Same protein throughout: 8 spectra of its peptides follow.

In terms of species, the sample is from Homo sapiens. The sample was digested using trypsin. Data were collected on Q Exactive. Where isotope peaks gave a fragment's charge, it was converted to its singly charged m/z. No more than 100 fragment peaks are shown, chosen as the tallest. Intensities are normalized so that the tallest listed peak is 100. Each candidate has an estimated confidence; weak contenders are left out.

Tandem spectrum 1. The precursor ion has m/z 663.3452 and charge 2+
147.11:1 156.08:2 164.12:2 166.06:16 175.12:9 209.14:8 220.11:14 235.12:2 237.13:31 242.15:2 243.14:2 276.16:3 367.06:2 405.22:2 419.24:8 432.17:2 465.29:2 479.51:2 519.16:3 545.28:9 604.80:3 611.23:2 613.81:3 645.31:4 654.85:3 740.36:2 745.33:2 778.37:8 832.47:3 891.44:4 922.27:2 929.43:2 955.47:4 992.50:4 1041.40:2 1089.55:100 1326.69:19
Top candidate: VHPTLGSGTAETR
Estimated probability: 99%
Competing matches: -
Explained peaks:
y1	175.12
y2	276.16
y8	778.37
y9	891.44
y10	992.50
y11	1089.55
y11(2+)	545.28
y12(2+)	613.81
b2	237.13
y12-H2O(2+)	604.80
a2	209.14
int(HP)	235.12

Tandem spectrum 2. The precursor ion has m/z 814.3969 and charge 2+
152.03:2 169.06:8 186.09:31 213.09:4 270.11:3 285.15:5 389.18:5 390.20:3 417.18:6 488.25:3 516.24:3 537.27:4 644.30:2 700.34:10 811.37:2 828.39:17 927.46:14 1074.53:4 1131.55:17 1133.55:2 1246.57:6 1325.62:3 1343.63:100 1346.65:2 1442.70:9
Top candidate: GQVPDGFVQYFTNR
Estimated probability: 99%
Competing matches: -
Explained peaks:
y3	390.20
y4	537.27
y5	700.34
y6	828.39
y7	927.46
y8	1074.53
y9	1131.55
y10	1246.57
y11	1343.63
y12	1442.70
b2	186.09
b3	285.15
y6-NH3	811.37
y11-H2O	1325.62
b2-NH3	169.06
int(PD)	213.09
int(PDG)	270.11
int(PDGF)	417.18
int(PDGFV)	516.24
int(PDGFVQ)	644.30

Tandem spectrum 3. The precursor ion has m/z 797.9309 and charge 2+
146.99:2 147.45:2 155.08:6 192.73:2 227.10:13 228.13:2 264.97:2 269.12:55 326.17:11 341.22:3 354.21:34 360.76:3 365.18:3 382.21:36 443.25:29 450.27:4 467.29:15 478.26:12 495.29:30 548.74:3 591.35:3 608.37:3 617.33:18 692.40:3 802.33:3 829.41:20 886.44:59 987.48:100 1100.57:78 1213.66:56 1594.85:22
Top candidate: PGNILITGPDSQGLGR
Estimated probability: 99%
Competing matches: -
Explained peaks:
y6	617.33
y8	829.41
y9	886.44
y10	987.48
y11	1100.57
y12	1213.66
b2	155.08
b3	269.12
b4	382.21
b5	495.29
b6	608.37
b4-NH3	365.18
b5-NH3	478.26
b6-NH3	591.35
b7-NH3	692.40
a4	354.21
a5	467.29
p	1594.85
int(NI)	228.13
int(NIL)	341.22

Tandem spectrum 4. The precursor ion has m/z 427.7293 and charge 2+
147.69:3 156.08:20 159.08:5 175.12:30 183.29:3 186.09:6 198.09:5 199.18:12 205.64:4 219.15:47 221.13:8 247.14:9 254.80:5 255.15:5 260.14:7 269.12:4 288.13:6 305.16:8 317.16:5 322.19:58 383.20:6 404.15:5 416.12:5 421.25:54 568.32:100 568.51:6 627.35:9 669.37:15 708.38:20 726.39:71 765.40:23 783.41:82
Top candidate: AGGTFVFR
Estimated probability: 99%
Competing matches: -
Explained peaks:
y1	175.12
y2	322.19
y3	421.25
y4	568.32
y5	669.37
y6	726.39
y7	783.41
b3	186.09
y2-NH3	305.16
y6-H2O	708.38
y7-H2O	765.40
y7-H2O(2+)	383.20
b4-H2O	269.12
int(GT)	159.08
int(FV-CO)	219.15
int(FV)	247.14

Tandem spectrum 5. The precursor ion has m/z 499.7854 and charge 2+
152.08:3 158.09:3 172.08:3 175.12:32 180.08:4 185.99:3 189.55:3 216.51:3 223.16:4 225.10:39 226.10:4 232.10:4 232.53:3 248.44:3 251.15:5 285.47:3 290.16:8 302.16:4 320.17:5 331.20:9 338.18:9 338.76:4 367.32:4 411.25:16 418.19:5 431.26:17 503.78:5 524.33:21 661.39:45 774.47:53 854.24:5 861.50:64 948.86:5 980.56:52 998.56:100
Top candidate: HSLHIVHR
Estimated probability: 99%
Competing matches: -
Explained peaks:
y1	175.12
y3	411.25
y4	524.33
y5	661.39
y5(2+)	331.20
y6	774.47
y7	861.50
y7(2+)	431.26
b2	225.10
b3	338.18
y1-NH3	158.09
b3-H2O	320.17
p	998.56
int(LH-CO)	223.16
int(LH)	251.15

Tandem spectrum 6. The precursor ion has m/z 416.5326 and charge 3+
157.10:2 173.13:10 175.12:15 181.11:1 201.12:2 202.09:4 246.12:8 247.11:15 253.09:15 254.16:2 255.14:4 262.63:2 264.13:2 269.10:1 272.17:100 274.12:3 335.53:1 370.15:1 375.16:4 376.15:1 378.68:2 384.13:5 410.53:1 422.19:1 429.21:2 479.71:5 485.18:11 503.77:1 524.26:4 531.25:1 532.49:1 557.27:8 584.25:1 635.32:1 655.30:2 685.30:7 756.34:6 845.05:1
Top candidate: QYTVTMHDPR
Estimated probability: 99%
Competing matches: -
Explained peaks:
y1	175.12
y2	272.17
y4	524.26
y4(2+)	262.63
y5	655.30
y6	756.34
y6(2+)	378.68
y2-H2O	254.16
y2-NH3	255.14
b2-H2O	274.12
b3-H2O	375.16
b3-NH3	376.15
b7-H2O(2+)	422.19
b8-H2O(2+)	479.71
a2	264.13
p-H2O(3+)	410.53
int(TV-CO)	173.13
int(TV)	201.12
int(HD)	253.09
int(MH)	269.10
int(TMH)	370.15
int(MHD)	384.13
int(TMHD)	485.18

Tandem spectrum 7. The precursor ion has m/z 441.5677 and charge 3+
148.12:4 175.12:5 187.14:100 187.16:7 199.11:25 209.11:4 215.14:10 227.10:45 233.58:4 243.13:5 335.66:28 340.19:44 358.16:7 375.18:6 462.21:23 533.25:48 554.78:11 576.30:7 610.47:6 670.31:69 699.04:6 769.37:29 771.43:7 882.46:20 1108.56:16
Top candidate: TIPELVHASPCR
Estimated probability: 99%
Competing matches: -
Explained peaks:
y1	175.12
y3	375.18
y4	462.21
y5	533.25
y6	670.31
y6(2+)	335.66
y7	769.37
y8	882.46
y10	1108.56
y10(2+)	554.78
b2	215.14
y3-NH3	358.16
a2	187.14
int(PE-CO)	199.11
int(HA)	209.11
int(PE)	227.10
int(EL)	243.13
int(IPE)	340.19

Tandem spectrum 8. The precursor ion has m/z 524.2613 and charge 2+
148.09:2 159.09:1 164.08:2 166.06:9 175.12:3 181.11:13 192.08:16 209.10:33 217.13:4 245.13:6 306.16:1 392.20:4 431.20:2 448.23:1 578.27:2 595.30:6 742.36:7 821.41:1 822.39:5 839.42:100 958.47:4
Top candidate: AHPFFWSR
Estimated probability: 99%
Competing matches: -
Explained peaks:
y1	175.12
y3	448.23
y4	595.30
y5	742.36
y6	839.42
b2	209.10
b3	306.16
y2-NH3	245.13
y3-NH3	431.20
y4-NH3	578.27
y6-H2O	821.41
y6-NH3	822.39
y7-H2O	958.47
a2	181.11
int(PFF)	392.20
imm W	159.09

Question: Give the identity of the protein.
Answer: Serine/threonine-protein kinase/endoribonuclease IRE2 (ERN2, Q76MJ5).

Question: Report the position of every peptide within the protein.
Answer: TIPELVHASPCR (107-118), QYTVTMHDPR (163-172), VHPTLGSGTAETR (376-388), AGGTFVFR (530-537), HSLHIVHR (629-636), PGNILITGPDSQGLGR (640-655), AHPFFWSR (777-784), GQVPDGFVQYFTNR (872-885).

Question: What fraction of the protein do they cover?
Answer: Coverage 10% (89/926 residues).